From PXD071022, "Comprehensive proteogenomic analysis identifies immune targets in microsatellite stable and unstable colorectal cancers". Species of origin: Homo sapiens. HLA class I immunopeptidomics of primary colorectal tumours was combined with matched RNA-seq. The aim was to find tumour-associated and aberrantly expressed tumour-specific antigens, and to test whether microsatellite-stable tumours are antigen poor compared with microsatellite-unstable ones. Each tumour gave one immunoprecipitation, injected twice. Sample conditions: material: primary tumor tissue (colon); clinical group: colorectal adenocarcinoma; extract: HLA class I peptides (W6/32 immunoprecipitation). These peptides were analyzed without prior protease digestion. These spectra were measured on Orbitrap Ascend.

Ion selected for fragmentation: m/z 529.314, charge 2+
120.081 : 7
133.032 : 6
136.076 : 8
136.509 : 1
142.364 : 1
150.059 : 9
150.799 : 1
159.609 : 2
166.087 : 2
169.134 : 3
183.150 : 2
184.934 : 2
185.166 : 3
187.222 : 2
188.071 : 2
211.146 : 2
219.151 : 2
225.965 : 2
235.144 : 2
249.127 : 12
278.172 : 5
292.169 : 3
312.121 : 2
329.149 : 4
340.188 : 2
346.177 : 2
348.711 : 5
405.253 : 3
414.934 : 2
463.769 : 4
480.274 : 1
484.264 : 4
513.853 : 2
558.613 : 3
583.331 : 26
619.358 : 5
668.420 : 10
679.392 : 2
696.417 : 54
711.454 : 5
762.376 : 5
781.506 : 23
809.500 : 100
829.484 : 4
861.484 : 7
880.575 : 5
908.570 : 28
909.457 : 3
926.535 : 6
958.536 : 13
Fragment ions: [(150.059, "y1 +M"), (249.127, "y2 +V"), (484.264, "b4"), (583.331, "b5 +V"), (292.169, "b5(2+)"), (696.417, "b6 +I"), (348.711, "b6(2+)"), (809.500, "b7 +I"), (405.253, "b7(2+)"), (908.570, "b8 +V"), (679.392, "b6-NH3"), (668.420, "a6"), (781.506, "a7"), (880.575, "a8")]
Candidate: VRNNVIIVM
Assignment confidence: 99%
Modifications: none
Elemental formula: C46H84N14O12S
Monoisotopic mass: 1056.6114 Da
Intensity explained: 69%
Backbone bonds with an ion: 5 of 8
Source protein: Condensin-2 complex subunit D3 (NCAPD3, P42695)
Position in protein: 957-965
Organism: Homo sapiens
Observed mass: 1056.613 Da